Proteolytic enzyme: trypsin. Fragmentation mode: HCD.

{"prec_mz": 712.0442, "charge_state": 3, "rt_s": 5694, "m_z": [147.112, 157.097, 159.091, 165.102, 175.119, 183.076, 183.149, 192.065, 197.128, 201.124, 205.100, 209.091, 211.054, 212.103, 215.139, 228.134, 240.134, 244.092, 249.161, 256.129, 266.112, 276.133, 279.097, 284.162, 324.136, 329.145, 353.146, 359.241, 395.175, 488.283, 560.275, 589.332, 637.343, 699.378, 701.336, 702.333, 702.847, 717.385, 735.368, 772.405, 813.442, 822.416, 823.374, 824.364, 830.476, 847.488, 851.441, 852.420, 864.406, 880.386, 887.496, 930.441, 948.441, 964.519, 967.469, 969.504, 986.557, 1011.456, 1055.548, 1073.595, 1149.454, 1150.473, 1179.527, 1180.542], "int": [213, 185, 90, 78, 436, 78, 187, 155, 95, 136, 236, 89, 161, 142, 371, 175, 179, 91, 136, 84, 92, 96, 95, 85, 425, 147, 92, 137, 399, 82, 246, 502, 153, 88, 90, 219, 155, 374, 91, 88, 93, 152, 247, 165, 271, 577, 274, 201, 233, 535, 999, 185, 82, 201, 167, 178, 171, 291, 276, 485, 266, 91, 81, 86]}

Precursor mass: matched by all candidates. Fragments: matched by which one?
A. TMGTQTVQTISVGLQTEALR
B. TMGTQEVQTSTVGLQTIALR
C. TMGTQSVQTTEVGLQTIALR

(A)

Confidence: 0.99
Peaks accounted for: 887.496 y8 | 589.332 y5 | 1073.595 y10 | 175.119 y1 | 717.385 y6 | 830.476 y7 | 205.100 a2 | 930.441 b9-H2O | 986.557 y9 | 359.241 y3 | 813.442 y7-NH3 | 701.336 b7-H2O | 699.378 y6-H2O | 948.441 b9 | 488.283 y4